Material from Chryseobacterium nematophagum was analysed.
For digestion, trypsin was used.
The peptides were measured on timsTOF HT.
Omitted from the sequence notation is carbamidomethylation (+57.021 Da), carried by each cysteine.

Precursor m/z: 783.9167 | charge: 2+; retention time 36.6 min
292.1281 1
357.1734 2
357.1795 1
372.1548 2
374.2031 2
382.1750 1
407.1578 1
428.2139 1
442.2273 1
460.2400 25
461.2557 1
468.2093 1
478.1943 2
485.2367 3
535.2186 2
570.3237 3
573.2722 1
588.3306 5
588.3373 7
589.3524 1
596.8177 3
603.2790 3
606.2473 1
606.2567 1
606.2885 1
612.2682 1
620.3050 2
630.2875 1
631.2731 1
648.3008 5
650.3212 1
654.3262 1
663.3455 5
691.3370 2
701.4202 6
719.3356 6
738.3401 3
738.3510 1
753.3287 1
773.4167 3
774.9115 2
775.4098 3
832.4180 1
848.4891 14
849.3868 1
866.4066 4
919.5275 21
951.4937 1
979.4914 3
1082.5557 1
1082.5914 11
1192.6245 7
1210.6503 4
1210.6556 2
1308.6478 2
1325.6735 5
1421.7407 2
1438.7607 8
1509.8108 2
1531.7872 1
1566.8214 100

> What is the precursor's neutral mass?
1565.819 Da, obtained as 2 × (m/z − 1.00728).

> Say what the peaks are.
292.1281 → QY internal
357.1795 → b4
382.1750 → YAF internal
407.1578 → DQY internal
428.2139 → AIDQ internal
442.2273 → y4-H2O
460.2400 → y4
468.2093 → b5-NH3
478.1943 → DQYA internal
485.2367 → b5
570.3237 → y5-H2O
588.3373 → y5
596.8177 → y10-H2O^2
620.3050 → a6
630.2875 → b6-H2O
631.2731 → b6-NH3
648.3008 → b6
663.3455 → y11^2
701.4202 → y6
719.3356 → b7
774.9115 → parent-H2O^2
775.4098 → parent-H2O^2 M+1
848.4891 → y7
849.3868 → b8-NH3
866.4066 → b8
919.5275 → y8
951.4937 → a9
979.4914 → b9
1082.5914 → y9
1210.6503 → y10
1308.6478 → y11-NH3
1325.6735 → y11
1421.7407 → y12-NH3
1438.7607 → y12
1509.8108 → y13
1566.8214 → parent

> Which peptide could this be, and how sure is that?
GAIDQYAFLKPSEK (confidence 0.99)

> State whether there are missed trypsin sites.
No.